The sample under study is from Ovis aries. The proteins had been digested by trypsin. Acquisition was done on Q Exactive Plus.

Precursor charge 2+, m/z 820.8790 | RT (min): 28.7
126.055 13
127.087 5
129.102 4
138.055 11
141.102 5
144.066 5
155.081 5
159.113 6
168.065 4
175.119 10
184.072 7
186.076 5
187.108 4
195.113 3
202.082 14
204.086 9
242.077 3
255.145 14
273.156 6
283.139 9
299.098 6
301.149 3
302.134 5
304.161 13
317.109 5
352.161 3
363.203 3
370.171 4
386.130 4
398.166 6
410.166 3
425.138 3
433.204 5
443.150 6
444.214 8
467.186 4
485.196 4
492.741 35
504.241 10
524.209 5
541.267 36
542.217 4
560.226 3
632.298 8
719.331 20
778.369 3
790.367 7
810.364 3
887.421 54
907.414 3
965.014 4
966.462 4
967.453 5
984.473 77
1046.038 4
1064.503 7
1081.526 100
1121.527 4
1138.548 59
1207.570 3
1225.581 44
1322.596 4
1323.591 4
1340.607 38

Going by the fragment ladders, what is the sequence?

The precursor's neutral mass is 1639.743 Da, given m/z 820.8790 and charge 2+.

y series (read from the C-terminus; start 19.018, water plus a proton):
y1 175.119: +156.101 = R
y2 304.161: +129.042 = E
y3 433.204: +129.043 = E
y4 504.241: +71.037 = A
y5 632.298: +128.057 = Q
y6 719.331: +87.033 = S
y7 790.367: +71.036 = A
y8 887.421: +97.054 = P
y9 984.473: +97.052 = P
y10 1081.526: +97.053 = P
y11 1138.548: +57.022 = G
y12 1225.581: +87.033 = S
y13 1340.607: +115.026 = D
Step from the final y ion to the whole peptide (MH+): 300.14 = a gap that this step does not resolve

b series | from N-terminus | start H+ (1.007):
b? 202.082: +201.075 = a gap that fits N + S (order open)
b? 301.149: +99.067 = V
b? 560.226: +259.077 = a gap that this step does not resolve

So far the sequence reads [201.075]VDSGPPPASQAEER, with masses in place of the unread parts.

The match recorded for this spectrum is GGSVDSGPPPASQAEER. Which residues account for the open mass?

201.075: GGS, 201.075 by calculation
Calculated mass 1639.744 Da; observed 1639.743 Da.

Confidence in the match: secure
Peak assignments: y1 +R at 175.119, y2 +E at 304.161, y3 +E at 433.204, y4 +A at 504.241, y5 +Q at 632.298, y6 +S at 719.331, y7 +A at 790.367, y8 +P at 887.421, y8++ at 444.214, y9 +P at 984.473, y9++ at 492.741, y10 +P at 1081.526, y10++ at 541.267, y11 +G at 1138.548, y12 +S at 1225.581, y13 +D at 1340.607, b3 +GGS at 202.082, b4 +V at 301.149, b7 +DSG at 560.226, y9-H2O at 966.462, y9-NH3 at 967.453, y10-NH3 at 1064.503, y11-NH3 at 1121.527, y12-H2O at 1207.570, y13-H2O at 1322.596, y13-NH3 at 1323.591, b3-H2O at 184.072, b4-H2O at 283.139, b5-H2O at 398.166, b6-H2O at 485.196, b7-H2O at 542.217, a4 at 273.156, internal GP-CO at 127.087, internal GP at 155.081, internal SV-CO at 159.113, internal SV at 187.108, internal PP at 195.113, internal SVD at 302.134, internal PPPA at 363.203